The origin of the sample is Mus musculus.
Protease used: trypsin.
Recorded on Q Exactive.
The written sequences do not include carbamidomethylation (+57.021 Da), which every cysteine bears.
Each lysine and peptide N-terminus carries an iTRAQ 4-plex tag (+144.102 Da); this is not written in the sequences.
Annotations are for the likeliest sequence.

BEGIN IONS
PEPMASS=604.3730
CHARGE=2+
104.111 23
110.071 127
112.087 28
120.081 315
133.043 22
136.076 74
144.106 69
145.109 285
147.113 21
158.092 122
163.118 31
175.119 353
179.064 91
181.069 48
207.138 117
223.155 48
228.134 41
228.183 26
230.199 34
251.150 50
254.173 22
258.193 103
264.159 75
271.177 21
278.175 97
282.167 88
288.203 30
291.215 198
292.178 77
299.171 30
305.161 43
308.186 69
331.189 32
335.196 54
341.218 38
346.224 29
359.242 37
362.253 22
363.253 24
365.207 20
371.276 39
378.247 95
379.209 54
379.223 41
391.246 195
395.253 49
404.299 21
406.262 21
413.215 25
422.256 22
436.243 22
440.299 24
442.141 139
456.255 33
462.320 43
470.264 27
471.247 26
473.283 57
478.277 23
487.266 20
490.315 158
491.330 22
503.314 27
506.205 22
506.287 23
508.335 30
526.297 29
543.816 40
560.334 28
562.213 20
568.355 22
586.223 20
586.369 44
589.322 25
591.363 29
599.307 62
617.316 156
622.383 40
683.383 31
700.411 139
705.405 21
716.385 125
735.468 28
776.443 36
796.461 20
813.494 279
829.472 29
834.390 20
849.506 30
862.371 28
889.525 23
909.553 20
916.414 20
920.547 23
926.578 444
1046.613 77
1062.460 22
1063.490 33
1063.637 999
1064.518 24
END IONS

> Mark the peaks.
- 175.119: y1
- 288.203: y2
- 359.242: y3
- 473.283: y4
- 586.369: y5
- 700.411: y6
- 813.494: y7
- 926.578: y8
- 282.167: b1
- 395.253: b2
- 508.335: b3
- 622.383: b4
- 735.468: b5
- 849.506: b6
- 920.547: b7
- 158.092: y1-NH3
- 271.177: y2-NH3
- 456.255: y4-NH3
- 683.383: y6-NH3
- 796.461: y7-NH3
- 909.553: y8-NH3
- 254.173: a1
- 299.171: int(LNA)
- 341.218: int(LLN)
- 413.215: int(NLNA)
- 110.071: imm. H
- 112.087: imm. R-NH3
- 145.109: whole tag

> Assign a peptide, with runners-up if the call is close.
  HLLNLNAIR - 99%

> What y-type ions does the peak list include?
y1, y2, y3, y4, y5, y6, y7 and y8.

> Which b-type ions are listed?
b1, b2, b3, b4, b5, b6 and b7.

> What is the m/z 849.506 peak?
m/z 849.506: b6, the first 6 residues (HLLNLN), charge 1+.

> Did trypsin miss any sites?
No.